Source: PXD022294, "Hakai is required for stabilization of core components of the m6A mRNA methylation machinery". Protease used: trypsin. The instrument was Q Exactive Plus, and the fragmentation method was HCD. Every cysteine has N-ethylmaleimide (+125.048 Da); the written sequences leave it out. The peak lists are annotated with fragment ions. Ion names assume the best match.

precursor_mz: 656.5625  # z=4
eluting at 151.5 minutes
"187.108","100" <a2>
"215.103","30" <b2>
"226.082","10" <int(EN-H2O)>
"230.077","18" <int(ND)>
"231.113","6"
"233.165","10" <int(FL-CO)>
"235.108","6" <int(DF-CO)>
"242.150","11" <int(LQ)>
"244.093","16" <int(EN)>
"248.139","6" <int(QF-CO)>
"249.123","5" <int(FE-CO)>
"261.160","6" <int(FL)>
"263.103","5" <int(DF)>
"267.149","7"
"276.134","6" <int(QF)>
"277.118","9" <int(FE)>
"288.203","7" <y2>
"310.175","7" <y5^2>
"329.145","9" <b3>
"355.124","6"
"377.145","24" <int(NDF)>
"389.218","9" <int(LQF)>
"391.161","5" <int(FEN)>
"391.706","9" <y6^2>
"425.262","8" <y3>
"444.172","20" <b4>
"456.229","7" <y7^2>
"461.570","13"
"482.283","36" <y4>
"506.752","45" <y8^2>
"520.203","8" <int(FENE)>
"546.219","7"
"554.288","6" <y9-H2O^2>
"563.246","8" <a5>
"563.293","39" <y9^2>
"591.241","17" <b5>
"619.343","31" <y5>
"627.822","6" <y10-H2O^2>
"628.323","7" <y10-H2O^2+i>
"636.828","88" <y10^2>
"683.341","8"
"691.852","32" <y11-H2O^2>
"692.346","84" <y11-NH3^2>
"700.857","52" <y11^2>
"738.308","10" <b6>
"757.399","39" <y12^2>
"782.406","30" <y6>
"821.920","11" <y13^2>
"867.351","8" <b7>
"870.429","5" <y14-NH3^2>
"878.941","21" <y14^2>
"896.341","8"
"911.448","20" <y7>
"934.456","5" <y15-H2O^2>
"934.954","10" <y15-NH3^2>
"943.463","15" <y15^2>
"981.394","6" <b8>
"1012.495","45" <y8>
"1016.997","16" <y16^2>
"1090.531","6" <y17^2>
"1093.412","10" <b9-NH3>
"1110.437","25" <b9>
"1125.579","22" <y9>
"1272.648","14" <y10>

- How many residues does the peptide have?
  21 residues in total.

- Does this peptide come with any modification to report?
  None.

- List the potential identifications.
  DVNDFFENELQFLTEYHGHLR
Reliability: 99%
Lower-ranked matches: -

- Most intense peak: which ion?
  mz=187.108; ion=a2; description=the first 2 residues (DV), charge 1+, minus CO

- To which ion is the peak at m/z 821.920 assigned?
  Ion: y13^2. m/z: 821.920. Corresponds to the last 13 residues (ELQFLTEYHGHLR), charge 2+.